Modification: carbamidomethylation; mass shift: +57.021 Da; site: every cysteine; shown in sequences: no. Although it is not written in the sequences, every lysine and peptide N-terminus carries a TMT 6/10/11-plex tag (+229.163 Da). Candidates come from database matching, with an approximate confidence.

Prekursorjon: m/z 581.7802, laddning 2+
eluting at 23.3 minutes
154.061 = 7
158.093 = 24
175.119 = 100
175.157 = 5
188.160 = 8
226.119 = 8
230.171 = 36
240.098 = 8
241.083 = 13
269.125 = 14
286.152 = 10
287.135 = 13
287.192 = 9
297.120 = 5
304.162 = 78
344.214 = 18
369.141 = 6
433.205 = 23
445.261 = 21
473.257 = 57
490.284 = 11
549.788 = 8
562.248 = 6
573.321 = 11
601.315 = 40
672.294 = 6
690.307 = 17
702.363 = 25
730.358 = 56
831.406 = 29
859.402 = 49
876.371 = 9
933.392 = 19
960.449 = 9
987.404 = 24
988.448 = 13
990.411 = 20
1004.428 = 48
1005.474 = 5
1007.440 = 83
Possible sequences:
#1 GGEQEEER	0.99
Monoisotopic mass: 1161.5465 Da
Precursor error: -0.5 ppm
Stretches of unproven order: none
Peaks accounted for:
154.061 = 7 "?"
158.093 = 24 "y1-NH3+"
175.119 = 100 "y1+"
175.157 = 5 "?"
188.160 = 8 "?"
226.119 = 8 "?"
230.171 = 36 "whole tag"
240.098 = 8 "?"
241.083 = 13 "?"
269.125 = 14 "?"
286.152 = 10 "y2-H2O+"
287.135 = 13 "y2-NH3+"
287.192 = 9 "b1+"
297.120 = 5 "?"
304.162 = 78 "y2+"
344.214 = 18 "b2+"
369.141 = 6 "?"
433.205 = 23 "y3+"
445.261 = 21 "a3+"
473.257 = 57 "b3+"
490.284 = 11 "?"
549.788 = 8 "?"
562.248 = 6 "y4+"
573.321 = 11 "a4+"
601.315 = 40 "b4+"
672.294 = 6 "y5-H2O+"
690.307 = 17 "y5+"
702.363 = 25 "a5+"
730.358 = 56 "b5+"
831.406 = 29 "a6+"
859.402 = 49 "b6+"
876.371 = 9 "y7+"
933.392 = 19 "?"
960.449 = 9 "a7+"
987.404 = 24 "?"
988.448 = 13 "b7+"
990.411 = 20 "?"
1004.428 = 48 "?"
1005.474 = 5 "?"
1007.440 = 83 "?"

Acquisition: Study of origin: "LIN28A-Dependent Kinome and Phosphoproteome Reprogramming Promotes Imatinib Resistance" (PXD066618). This sample is of Homo sapiens origin. SP3 cleanup, LysC/trypsin digestion, TMT-11plex labelling with pervanadate-treated pTyr booster channel; SH2-superbinder pTyr enrichment then Ti4+-IMAC pSer/pThr enrichment; high-pH reversed-phase fractionation; nanoLC C18 on a Q Exactive Plus in DDA mode. Sample conditions: material: cells; medium: IMDM with GlutaMAX and 10% fetal bovine serum; extract: pSer/pThr phosphopeptides (Ti4+-IMAC). Digested with trypsin. Instrument: Q Exactive Plus, HCD.